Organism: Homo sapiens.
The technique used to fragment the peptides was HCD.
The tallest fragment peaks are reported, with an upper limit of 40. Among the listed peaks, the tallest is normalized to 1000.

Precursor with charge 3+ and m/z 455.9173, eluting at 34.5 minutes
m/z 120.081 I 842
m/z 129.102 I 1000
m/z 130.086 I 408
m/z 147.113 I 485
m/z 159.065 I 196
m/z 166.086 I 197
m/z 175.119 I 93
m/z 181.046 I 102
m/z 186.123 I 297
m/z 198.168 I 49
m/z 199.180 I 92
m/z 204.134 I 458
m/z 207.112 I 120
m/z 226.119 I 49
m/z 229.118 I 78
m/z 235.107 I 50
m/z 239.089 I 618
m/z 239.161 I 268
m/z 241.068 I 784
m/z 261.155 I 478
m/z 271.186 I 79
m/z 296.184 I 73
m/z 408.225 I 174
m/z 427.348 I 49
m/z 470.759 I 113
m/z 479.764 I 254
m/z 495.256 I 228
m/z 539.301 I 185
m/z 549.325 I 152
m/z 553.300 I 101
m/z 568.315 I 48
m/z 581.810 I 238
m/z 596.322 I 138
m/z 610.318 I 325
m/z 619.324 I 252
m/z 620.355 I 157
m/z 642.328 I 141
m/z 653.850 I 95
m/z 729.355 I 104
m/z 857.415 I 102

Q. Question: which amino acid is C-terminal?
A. K, that is, lysine.

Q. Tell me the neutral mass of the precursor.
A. Result 1364.730 Da; calc: (m/z − 1.00728) × 3.

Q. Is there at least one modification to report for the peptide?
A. Nope.

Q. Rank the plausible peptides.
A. RRPVGASFSFGGK
Conf.: high

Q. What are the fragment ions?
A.
ion	m/z
immonium F	120.08
y1-H2O	129.10
y1-NH3	130.09
y1	147.11
y2-H2O	186.12
y2	204.13
int(SF-CO)	207.11
int(SF)	235.11
y3	261.16
b2-NH3	296.18
y4	408.23
b9-H2O^2	470.76
b9^2	479.76
y5	495.26
b5-NH3	549.33
b10^2	553.30
b11^2	581.81
y12-H2O^2	596.32
b12^2	610.32
y6	642.33
y7	729.36
y9	857.42

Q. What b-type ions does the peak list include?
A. b9, b10, b11 and b12.